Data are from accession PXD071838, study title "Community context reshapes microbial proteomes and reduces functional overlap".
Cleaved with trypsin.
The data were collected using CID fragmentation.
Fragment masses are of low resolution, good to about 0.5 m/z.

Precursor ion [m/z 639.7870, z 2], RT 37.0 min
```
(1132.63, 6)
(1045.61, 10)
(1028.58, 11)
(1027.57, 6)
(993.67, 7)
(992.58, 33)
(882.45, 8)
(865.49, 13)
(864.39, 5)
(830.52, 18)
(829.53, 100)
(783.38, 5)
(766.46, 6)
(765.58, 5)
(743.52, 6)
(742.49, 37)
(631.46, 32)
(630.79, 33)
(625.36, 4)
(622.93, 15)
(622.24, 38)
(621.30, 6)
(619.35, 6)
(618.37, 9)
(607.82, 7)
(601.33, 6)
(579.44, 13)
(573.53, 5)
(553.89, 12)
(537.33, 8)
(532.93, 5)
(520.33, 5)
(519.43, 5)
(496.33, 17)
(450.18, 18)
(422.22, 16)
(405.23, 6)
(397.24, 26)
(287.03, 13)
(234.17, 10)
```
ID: DGNYSVM[+15.9949]VYSK
Posterior probability: 0.99
Lower-ranked matches: n/a
Mods: oxidation on M7
Calculated mass: 1277.5598 Da
Bonds covered: 8 of 10
Taxon: Butyrivibrio fibrisolvens
Precursor neutral mass: 1277.559 Da
Residues whose order the peaks leave open: D1-G2, V6-M7
Assigned peaks: 234.17 (y2) | 397.24 (y3) | 496.33 (y4) | 742.49 (y6) | 829.53 (y7) | 992.58 (y8) | 553.89 (y9^2+) | 287.03 (b3) | 450.18 (b4) | 537.33 (b5) | 783.38 (b7) | 882.45 (b8) | 1045.61 (b9) | 1132.63 (b10) | 625.36 (y5-H2O) | 573.53 (y10-H2O^2+) | 618.37 (b6-H2O) | 766.46 (b7-NH3) | 864.39 (b8-H2O) | 865.49 (b8-NH3) | 1027.57 (b9-H2O) | 1028.58 (b9-NH3) | 422.22 (a4) | 630.79 (parent-H2O^2+) | 743.52 (y6 13C) | 830.52 (y7 13C) | 993.67 (y8 13C)